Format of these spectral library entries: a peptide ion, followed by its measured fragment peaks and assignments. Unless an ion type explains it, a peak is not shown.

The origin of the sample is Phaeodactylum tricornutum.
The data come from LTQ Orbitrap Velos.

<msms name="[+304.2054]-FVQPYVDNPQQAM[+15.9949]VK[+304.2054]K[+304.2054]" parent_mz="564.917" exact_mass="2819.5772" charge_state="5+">
<peak_mz>101.0707 136.0759 442.3067 451.3149 452.2780 475.2185 551.3470 568.8825 600.8790 656.4015 664.9083 679.4055 714.7308 777.4640 891.9968</peak_mz>
<relInt>0.161 0.503 0.153 0.959 1.000 0.222 0.467 0.120 0.253 0.119 0.208 0.334 0.225 0.224 0.118</relInt>
<ion>"Q immonium" "Y immonium" "y2++" "y1+" "b1+" "internal PYVD" "b2+" "y5-CH4SO++" "y5++" "y6-NH3++" "y6++" "b3+" "y13+++" "y8++" "y10++"</ion>
</msms>
Probability: 99%